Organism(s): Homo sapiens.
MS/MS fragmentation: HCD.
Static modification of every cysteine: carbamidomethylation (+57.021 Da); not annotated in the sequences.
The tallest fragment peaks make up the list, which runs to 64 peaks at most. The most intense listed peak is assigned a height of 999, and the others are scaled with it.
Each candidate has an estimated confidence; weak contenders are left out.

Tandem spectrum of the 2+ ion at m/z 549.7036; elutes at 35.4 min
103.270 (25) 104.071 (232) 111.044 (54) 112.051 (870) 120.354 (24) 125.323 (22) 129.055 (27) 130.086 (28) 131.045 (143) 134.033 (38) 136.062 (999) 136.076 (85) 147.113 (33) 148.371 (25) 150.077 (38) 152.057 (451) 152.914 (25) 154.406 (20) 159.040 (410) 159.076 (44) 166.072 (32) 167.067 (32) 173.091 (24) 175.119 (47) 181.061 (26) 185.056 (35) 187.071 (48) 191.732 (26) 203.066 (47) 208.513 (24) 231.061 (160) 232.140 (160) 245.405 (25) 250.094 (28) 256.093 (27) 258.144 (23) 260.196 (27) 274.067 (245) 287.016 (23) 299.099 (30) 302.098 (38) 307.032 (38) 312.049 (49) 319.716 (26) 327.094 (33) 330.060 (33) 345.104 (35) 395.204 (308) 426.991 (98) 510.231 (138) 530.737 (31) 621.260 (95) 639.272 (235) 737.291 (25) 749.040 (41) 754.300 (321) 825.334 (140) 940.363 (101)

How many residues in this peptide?
Residues: 9.

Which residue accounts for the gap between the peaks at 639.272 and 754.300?
The distance between the peaks is 115.028, which fits the residue mass of aspartate (D), 115.027.

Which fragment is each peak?
175.119 → y1 +R
232.140 → y2 +G
395.204 → y3 +Y
510.231 → y4 +D
639.272 → y5 +E
754.300 → y6 +D
825.334 → y7 +A
940.363 → y8 +D
159.040 → b1 +[Carbamyl]-D
274.067 → b2 +D
345.104 → b3 +A
621.260 → y5-H2O
327.094 → b3-H2O
131.045 → a1
302.098 → DAD internal
136.076 → immonium Y

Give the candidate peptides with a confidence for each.
[Carbamyl]-DDADEDYGR (0.99)

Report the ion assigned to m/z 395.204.
Ion y3 is the peak at m/z 395.204: the last 3 residues (YGR), charge 1+.

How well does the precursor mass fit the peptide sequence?
That is an error of +2.6 ppm, since the calculated m/z is 549.7022.

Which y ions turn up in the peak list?
y1, y2, y3, y4, y5, y6, y7 and y8.

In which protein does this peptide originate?
Nuclear ubiquitous casein and cyclin-dependent kinase substrate 1 (NUCKS1, Q9H1E3), residues 20 to 28.